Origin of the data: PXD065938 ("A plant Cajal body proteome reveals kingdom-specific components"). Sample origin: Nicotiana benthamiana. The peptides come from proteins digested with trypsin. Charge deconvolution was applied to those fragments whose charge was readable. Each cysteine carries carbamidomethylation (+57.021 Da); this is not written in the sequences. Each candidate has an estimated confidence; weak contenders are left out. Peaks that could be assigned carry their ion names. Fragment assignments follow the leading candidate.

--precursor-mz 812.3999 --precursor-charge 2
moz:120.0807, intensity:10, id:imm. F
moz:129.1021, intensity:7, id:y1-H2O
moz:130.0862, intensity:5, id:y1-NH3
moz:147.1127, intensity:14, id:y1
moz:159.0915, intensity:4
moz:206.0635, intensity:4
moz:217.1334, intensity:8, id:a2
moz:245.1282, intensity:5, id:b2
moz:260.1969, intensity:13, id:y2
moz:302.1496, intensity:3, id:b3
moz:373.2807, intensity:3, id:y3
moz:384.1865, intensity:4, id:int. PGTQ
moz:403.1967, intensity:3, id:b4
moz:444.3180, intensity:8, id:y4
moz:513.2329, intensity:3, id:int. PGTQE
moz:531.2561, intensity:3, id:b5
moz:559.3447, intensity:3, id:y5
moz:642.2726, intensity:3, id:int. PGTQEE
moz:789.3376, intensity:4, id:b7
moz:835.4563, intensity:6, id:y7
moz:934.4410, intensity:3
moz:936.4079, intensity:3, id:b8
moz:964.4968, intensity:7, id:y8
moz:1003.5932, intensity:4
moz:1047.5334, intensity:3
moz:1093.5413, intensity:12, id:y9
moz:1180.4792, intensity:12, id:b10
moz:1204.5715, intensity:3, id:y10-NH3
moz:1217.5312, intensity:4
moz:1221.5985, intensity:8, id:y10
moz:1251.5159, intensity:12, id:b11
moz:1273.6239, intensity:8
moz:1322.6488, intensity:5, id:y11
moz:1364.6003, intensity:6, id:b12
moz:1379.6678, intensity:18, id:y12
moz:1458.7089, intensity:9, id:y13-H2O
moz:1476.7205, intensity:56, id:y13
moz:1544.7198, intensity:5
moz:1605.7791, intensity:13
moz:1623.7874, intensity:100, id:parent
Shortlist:
#1 FPGTQEEFEDALLK (0.99)
Chemical formula: C74H110N16O25; Intensity explained: 88%; Cleavages seen: 13 of 13